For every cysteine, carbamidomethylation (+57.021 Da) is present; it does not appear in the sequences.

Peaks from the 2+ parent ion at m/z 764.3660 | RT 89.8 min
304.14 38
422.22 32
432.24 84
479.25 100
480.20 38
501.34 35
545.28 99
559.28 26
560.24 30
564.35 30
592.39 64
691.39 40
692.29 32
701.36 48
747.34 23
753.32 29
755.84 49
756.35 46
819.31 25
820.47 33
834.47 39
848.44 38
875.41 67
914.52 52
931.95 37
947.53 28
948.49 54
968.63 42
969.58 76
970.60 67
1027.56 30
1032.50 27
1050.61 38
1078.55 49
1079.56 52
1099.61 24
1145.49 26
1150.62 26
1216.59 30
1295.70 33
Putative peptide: FSGSAMQQVLGGMSK
Estimated probability: 99%
Next best: none found
Mods: none | Calculated mass: 1526.7221 Da | Precursor error: -3.1 ppm | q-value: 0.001 | Protein match: Inositol 2-dehydrogenase (AB1Y20_012288, A0AB34K2N9) | Protein positions: 411-425 | Stretches of unproven order: F1-A5, G12-K15
Identified fragments:
304.14 38 ?
422.22 32 y4
432.24 84 b5-H2O
479.25 100 y5
480.20 38 y5 13C
501.34 35 ?
545.28 99 ?
559.28 26 ?
560.24 30 ?
564.35 30 ?
592.39 64 y6
691.39 40 y7
692.29 32 ?
701.36 48 ?
747.34 23 ?
753.32 29 ?
755.84 49 ?
756.35 46 ?
819.31 25 y8 or b8-H2O
820.47 33 ?
834.47 39 ?
848.44 38 ?
875.41 67 ?
914.52 52 ?
931.95 37 ?
947.53 28 y9
948.49 54 ?
968.63 42 ?
969.58 76 ?
970.60 67 ?
1027.56 30 ?
1032.50 27 b10-NH3
1050.61 38 ?
1078.55 49 y10
1079.56 52 ?
1099.61 24 ?
1145.49 26 b12-H2O
1150.62 26 ?
1216.59 30 ?
1295.70 33 ?

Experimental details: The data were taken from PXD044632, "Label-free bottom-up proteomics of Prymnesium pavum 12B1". The specimen is from Prymnesium parvum. Sample conditions: strain: 12B1; material: lyophilized cell pellet; extract: tryptic peptides (urea/SDS lysate). The protease here was trypsin. MS/MS on Orbitrap Fusion, fragmentation by CID. Fragment tolerance: 0.5 m/z.